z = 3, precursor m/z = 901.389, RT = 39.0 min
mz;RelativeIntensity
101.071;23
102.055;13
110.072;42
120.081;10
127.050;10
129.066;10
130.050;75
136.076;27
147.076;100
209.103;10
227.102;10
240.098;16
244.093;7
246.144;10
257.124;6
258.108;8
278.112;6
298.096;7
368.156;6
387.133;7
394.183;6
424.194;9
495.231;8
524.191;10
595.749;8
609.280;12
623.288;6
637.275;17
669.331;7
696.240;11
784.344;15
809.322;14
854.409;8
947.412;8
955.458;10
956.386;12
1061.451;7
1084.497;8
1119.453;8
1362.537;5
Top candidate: GDPEC(+57.02)HLFYNEQQETGGAHAQSVQ
P(correct): 90%
Alternatives: none
Monoisotopic mass: 2701.1463 Da
Cleavages seen: 11 of 23
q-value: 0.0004
Source protein: Insulin-like growth factor-binding protein 2 (Igfbp2, P47877)
Residues: 282-305
Organism: Mus musculus
Neutral mass: 2701.145 Da
Assigned peaks: y1 (147.076), y2 (246.144), y6 (669.331), y9 (854.409), y10 (955.458), y11 (1084.497), y17++ (947.412), b6 (696.240), b7 (809.322), b8 (956.386), b9 (1119.453), b11 (1362.537), y1-H2O (129.066), y1-NH3 (130.050), internal AH (209.103), internal PE (227.102), internal EQ-H2O (240.098), internal NE (244.093), internal QQ (257.124), internal EQ (258.108), internal YN (278.112), internal C(+57.02)H (298.096), internal PEC(+57.02) (387.133), internal HAQS (424.194), internal PEC(+57.02)H (524.191), internal PEC(+57.02)HL (637.275), internal PEC(+57.02)HLF (784.344), immonium Q (101.071), immonium E (102.055), immonium H (110.072), immonium F (120.081), immonium Y (136.076)

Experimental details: Species: Mus musculus. Sample details: strain: CD1; material: plasma; extract: heparin-bound fraction; health: normal pancreas. Protease for the digest: trypsin. MS instrument: Q Exactive.